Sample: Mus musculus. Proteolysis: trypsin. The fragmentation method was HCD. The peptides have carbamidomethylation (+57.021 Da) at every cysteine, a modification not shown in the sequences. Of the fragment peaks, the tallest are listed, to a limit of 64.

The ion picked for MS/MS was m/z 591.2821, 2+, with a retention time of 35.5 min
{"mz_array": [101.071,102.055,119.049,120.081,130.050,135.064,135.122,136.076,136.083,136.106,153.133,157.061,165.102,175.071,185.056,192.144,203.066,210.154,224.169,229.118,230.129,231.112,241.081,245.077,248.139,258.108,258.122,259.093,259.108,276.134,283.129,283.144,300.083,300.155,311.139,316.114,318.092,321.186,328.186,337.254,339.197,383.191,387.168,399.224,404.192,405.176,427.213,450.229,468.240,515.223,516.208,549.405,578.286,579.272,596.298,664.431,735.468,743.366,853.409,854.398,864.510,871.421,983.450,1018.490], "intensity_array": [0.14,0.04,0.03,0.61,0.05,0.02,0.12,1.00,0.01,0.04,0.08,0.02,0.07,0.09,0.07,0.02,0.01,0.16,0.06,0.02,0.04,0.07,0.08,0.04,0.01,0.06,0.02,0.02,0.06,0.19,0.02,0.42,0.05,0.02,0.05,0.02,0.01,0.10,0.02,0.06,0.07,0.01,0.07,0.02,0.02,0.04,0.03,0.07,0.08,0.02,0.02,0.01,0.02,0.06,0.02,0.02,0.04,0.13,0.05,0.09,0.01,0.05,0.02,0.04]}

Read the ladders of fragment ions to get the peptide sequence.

With a charge of 2+, the precursor at m/z 591.2821 amounts to 1180.550 Da as a neutral molecule.

The y ladder begins at 19.018 (water plus a proton) and is read from the C-terminus:
y1 153.133: +134.115 = K(+6.02)
y2 210.154: +57.021 = G
y3 339.197: +129.043 = E
y4 468.240: +129.043 = E
y5 596.298: +128.058 = Q
y6 743.366: +147.068 = F
y7 871.421: +128.055 = Q
y8 1018.490: +147.069 = F
Subtracting the last y ion from MH+: 163.07 = Y

matched_peptide = YFQFQEEGK(+6); calculated_mass = 1180.550 Da.

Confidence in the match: 99%
Ion assignments:
101.071,Imm-Q
102.055,Imm-E
120.081,Imm-F
135.122,y1-H2O
136.076,Imm-Y
136.106,y1-NH3
153.133,y1
192.144,y2-H2O
210.154,y2
241.081,internal-EE-H2O
248.139,internal-FQ-CO
258.108,internal-QE
259.093,internal-EE
276.134,internal-FQ
283.144,a2
311.139,b2
316.114,internal-EEG
321.186,y3-H2O
339.197,y3
387.168,internal-FQE-H2O
404.192,internal-QFQ
405.176,internal-FQE
427.213,y7-H2O^2
450.229,y4-H2O
468.240,y4
578.286,y5-H2O
579.272,y5-NH3
596.298,y5
743.366,y6
853.409,y7-H2O
854.398,y7-NH3
871.421,y7
1018.490,y8